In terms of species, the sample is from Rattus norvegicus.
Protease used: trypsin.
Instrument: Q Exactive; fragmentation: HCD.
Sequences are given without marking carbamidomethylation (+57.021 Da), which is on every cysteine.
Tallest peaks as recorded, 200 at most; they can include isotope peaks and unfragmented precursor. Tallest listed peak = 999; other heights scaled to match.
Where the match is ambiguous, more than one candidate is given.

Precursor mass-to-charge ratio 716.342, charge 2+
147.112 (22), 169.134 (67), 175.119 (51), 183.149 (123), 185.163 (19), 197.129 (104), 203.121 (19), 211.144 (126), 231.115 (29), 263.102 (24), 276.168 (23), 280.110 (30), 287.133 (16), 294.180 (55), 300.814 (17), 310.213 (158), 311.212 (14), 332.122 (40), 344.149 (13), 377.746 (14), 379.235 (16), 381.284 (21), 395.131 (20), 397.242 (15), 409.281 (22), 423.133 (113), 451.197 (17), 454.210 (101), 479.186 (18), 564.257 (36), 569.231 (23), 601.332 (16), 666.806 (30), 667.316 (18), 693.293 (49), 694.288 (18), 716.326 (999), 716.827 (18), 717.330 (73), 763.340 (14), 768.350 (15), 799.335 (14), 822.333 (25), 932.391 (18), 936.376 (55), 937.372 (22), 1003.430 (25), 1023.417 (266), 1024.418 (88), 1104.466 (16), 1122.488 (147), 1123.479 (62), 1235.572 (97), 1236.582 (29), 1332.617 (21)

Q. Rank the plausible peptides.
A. VPLVSNEECQTR - 0.90

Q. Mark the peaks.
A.
1023.417 y8
310.213 b3
1122.488 y9
211.144 int. PL
183.149 int. PL-CO
197.129 b2
1235.572 y10
1024.418 y8 isotope
169.134 a2
936.376 y7
175.119 y1
693.293 y5
564.257 y4
666.806 y11++
1236.582 y10 isotope
822.333 y6
276.168 y2
409.281 b4
937.372 y7 isotope
1332.617 y11
381.284 a4
1104.466 y9-H2O
397.242 int. PLVS